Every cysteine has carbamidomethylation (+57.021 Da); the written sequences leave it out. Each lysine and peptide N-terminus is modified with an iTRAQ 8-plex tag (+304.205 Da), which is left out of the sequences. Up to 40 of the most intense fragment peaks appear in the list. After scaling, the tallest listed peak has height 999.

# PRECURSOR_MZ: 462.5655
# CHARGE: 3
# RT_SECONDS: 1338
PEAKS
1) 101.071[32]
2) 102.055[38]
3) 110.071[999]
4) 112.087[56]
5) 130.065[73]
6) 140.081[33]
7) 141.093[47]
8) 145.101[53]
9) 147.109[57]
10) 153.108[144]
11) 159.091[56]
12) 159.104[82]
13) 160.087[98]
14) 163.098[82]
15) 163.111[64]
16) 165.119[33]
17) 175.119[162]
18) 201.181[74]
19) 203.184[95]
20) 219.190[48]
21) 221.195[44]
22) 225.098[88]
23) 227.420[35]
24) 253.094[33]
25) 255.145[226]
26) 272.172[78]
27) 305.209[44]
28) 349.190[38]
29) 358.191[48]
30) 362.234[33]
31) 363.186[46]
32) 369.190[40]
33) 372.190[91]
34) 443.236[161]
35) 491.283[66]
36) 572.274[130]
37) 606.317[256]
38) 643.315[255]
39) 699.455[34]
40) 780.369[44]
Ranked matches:
  WDHAEGNPR (prob. 0.99)
Modified residues: only the fixed ones | Backbone bonds with an ion: 7 of 8
Annotated peaks:
110.071  imm(H)
606.317  b2
643.315  y6
255.145  y2-NH3
175.119  y1
443.236  y4
572.274  y5
372.190  b3++
225.098  internal DH-CO
272.172  y2
491.283  b1
112.087  imm(R-NH3)
159.091  imm(W)
363.186  b3-H2O++
305.209  intact tag
780.369  y7
369.190  y3-NH3
102.055  imm(E)
253.094  internal DH

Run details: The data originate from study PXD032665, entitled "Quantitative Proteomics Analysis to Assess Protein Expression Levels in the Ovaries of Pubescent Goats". The sample was taken from Capra hircus. Recorded for this sample: strain: Anhui white goat; material: ovary; itraq mix: prepubertal and pubertal ovaries. The proteins underwent trypsin digestion. Mass spectrometer used: Q Exactive HF.